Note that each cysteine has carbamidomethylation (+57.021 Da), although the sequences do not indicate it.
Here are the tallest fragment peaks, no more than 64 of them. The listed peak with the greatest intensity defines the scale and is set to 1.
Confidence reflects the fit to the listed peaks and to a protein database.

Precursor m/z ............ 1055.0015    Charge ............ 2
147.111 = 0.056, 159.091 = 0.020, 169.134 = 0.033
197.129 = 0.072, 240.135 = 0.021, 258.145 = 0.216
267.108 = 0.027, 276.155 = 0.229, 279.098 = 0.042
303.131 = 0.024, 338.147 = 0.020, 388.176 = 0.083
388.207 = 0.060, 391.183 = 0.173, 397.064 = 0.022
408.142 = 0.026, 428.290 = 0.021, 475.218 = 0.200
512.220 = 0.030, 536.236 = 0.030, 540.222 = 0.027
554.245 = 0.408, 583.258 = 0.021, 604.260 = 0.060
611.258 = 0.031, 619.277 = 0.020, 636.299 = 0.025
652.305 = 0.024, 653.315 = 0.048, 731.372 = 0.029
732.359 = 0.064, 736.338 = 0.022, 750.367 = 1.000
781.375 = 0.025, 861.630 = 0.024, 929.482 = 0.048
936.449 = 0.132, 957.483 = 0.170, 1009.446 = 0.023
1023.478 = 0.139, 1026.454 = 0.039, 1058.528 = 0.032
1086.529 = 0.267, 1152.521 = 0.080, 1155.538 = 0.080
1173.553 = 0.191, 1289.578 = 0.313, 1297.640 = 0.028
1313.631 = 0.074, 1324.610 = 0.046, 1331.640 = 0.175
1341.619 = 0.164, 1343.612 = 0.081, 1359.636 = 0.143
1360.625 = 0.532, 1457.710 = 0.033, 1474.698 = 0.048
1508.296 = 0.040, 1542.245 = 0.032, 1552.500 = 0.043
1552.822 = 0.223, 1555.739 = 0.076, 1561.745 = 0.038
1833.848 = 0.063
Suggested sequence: LGYTNSIAHESWPVYDEK, very high, 99%
Theoretical neutral mass: 2107.9851 Da
Precursor mass error: +1.6 ppm
Matched intensity: 83%
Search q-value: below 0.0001
Neutral mass: 2107.988 Da
Order taken from the database: L1-S6
Interpreted peaks:
147.11,y_1
159.09,imm. W
169.13,internal PV-CO
197.13,internal PV
258.15,y_2-H2O
267.11,internal HE
276.16,y_2
279.10,internal YD
303.13,internal TNS
338.15,internal AHE
391.18,y_3
408.14,internal YDE
475.22,internal PVYD
536.24,y_4-H2O
540.22,internal HESW
554.25,y_4
604.26,internal PVYDE
619.28,b_6-NH3
636.30,b_6
653.32,y_5
731.37,b_7-H2O
732.36,b_7-NH3
750.37,y_6
929.48,a_9
936.45,y_7
957.48,b_9
1023.48,y_8
1058.53,a_10
1086.53,b_10
1152.52,y_9
1155.54,b_11-H2O
1173.55,b_11
1289.58,y_10
1331.64,a_12
1341.62,b_12-H2O
1359.64,b_12
1360.63,y_11
1555.74,b_14
1833.85,b_16

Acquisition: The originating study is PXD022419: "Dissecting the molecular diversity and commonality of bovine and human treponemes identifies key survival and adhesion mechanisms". Recorded for this sample: organism: Treponema phagedenis; material: cell pellet. Proteins were proteolysed with trypsin. Spectra from Q Exactive.